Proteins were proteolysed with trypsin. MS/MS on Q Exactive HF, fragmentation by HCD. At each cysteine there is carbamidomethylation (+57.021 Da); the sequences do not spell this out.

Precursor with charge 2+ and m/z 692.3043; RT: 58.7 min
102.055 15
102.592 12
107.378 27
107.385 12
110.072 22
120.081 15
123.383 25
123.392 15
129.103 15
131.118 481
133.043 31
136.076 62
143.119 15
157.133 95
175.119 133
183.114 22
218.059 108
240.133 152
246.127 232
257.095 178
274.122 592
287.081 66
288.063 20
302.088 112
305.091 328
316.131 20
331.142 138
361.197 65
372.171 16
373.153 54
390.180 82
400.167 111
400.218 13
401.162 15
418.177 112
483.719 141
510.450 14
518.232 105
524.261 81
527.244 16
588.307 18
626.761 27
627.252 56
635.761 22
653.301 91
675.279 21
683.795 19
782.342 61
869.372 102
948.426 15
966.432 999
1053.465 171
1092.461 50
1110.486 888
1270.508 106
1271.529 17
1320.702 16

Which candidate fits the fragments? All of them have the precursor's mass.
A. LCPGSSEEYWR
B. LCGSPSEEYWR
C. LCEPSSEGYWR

Answer: B

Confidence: 98%
Explained peaks:
102.055 Imm-E
133.043 Imm-C(cam)
136.076 Imm-Y
175.119 y1
218.059 internal CG
246.127 a2
274.122 b2
287.081 internal CGS-H2O
305.091 internal CGS
331.142 b3
361.197 y2
390.180 a4
400.167 b4-H2O
418.177 b4
483.719 y7^2
518.232 y8-H2O^2
524.261 y3
527.244 y8^2
626.761 y10-H2O^2
627.252 y10-NH3^2
635.761 y10^2
653.301 y4
683.795 parent-NH3^2
782.342 y5
869.372 y6
948.426 y7-H2O
966.432 y7
1053.465 y8
1092.461 y9-H2O
1110.486 y9
1270.508 y10